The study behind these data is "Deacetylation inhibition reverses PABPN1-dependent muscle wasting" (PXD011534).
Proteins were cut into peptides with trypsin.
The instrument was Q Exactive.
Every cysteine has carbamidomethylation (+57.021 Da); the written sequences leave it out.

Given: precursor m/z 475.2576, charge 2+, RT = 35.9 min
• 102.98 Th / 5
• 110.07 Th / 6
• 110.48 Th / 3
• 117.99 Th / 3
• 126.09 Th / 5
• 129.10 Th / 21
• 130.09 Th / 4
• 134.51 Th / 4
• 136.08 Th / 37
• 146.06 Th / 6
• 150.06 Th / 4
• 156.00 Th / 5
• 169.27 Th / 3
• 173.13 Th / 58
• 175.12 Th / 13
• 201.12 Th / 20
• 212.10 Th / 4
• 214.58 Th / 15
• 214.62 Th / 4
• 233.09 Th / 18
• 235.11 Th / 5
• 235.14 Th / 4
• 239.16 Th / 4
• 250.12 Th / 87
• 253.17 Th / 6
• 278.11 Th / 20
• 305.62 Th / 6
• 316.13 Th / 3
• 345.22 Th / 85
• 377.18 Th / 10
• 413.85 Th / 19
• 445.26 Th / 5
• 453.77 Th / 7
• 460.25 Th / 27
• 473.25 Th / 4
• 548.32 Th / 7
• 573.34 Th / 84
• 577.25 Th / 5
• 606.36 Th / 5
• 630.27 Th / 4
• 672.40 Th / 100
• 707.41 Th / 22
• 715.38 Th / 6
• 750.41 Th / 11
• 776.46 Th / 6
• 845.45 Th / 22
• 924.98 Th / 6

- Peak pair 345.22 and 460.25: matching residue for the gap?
  A difference of 115.03 is observed; it matches aspartate (D), residue mass 115.03.

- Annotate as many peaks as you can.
  126.09,imm(K(ac)-NH3)
136.08,imm(Y)
175.12,y1
250.12,a2
278.11,b2
345.22,y2
377.18,b3
460.25,y3
573.34,y4
672.40,y5

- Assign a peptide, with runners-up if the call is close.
  NYVIDK[Acetyl]R (0.98)

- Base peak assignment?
  The peak at m/z 672.40 is the ion y5, which here means the last 5 residues (VIDKR), charge 1+.

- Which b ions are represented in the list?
  b2 and b3.

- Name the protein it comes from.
  Titin (Ttn, A2ASS6), residues 25938 to 25944.

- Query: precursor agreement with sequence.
  Calc. m/z 475.2587, error -2.3 ppm.